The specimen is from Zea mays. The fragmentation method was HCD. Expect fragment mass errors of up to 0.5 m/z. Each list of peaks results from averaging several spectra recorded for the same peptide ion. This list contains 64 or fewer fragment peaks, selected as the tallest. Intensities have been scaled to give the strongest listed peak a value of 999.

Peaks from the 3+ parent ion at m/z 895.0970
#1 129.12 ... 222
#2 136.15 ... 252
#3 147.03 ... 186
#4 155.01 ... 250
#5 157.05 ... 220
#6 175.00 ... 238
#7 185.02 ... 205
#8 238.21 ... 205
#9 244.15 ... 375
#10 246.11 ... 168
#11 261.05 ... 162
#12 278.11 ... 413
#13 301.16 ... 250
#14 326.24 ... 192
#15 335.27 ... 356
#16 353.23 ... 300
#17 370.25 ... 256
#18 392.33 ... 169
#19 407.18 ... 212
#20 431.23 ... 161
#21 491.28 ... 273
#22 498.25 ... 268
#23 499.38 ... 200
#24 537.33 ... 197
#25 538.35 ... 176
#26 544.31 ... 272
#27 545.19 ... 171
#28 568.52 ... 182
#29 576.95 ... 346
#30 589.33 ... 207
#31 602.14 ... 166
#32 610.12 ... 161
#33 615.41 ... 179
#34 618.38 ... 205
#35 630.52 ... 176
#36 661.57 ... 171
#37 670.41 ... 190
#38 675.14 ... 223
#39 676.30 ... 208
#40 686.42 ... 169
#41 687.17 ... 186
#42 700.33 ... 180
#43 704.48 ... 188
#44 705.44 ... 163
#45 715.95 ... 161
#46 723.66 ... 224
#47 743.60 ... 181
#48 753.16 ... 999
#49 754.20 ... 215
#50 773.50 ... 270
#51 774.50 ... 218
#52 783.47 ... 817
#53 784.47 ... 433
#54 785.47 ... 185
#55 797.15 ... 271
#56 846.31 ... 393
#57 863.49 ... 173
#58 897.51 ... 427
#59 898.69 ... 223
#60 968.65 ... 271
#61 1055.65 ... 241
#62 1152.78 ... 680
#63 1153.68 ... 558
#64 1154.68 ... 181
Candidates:
  YNEPISPNPS(+79.97)PGPTPSANPAALNAVK (toss-up, 55%)
  YNEPIS(+79.97)PNPSPGPTPSANPAALNAVK (long shot, 35%)
  YNEPISPNPSPGPT(+79.97)PSANPAALNAVK (long shot, 10%)
Explained peaks (best match):
| m/z | ion |
|---|---|
| 129.12 | y1-H2O |
| 136.15 | immonium Y |
| 147.03 | y1 |
| 246.11 | y2 |
| 261.05 | b2-NH3 |
| 278.11 | b2 |
| 407.18 | b3 |
| 431.23 | y4 |
| 544.31 | y5 |
| 576.95 | y12++ |
| 589.33 | a5 |
| 615.41 | y6 |
| 618.38 | y13-H2O++ or b12-H3PO4++ |
| 686.42 | y7 |
| 704.48 | y15++ |
| 715.95 | b13++ |
| 753.16 | y16++ |
| 783.47 | y8 |
| 784.47 | y8 isotope |
| 897.51 | y9 |
| 898.69 | y9 isotope |
| 968.65 | y10 |
| 1055.65 | y11 |
| 1152.78 | y12 |
| 1153.68 | y12 isotope |